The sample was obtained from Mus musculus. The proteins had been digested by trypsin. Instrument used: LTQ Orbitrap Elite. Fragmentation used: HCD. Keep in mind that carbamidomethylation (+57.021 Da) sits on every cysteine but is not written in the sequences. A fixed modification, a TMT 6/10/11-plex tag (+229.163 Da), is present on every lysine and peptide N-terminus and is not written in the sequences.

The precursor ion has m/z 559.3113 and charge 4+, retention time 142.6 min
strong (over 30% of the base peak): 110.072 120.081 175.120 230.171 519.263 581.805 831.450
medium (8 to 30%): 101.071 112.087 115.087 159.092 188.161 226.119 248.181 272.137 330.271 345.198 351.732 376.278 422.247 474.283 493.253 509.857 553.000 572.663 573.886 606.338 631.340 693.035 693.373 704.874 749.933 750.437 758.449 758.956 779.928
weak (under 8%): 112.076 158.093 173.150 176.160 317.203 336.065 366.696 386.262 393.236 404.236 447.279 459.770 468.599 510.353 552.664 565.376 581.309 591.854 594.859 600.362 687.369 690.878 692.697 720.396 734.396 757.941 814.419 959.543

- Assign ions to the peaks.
  175.120 → y1 +R
493.253 → y4 +GFN
606.338 → y5 +L
734.396 → y6 +Q
831.450 → y7 +P
594.859 → y8²⁺ +K
572.663 → y12³⁺
317.203 → b1 +S
404.236 → b2 +S
519.263 → b3 +N[+0.9840]
366.696 → b5²⁺ +GR
468.599 → b8³⁺ +QWK
158.093 → y1-NH3
272.137 → y2-NH3
814.419 → y7-NH3
101.071 → immonium Q
112.087 → immonium R-NH3
120.081 → immonium F
159.092 → immonium W
230.171 → whole tag

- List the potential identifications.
  - SSN[+0.9840]GRQWKPQLGFNR (confidence 0.98)

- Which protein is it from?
  5'-3' exoribonuclease 2 (Xrn2, Q9DBR1), residues 789 to 803.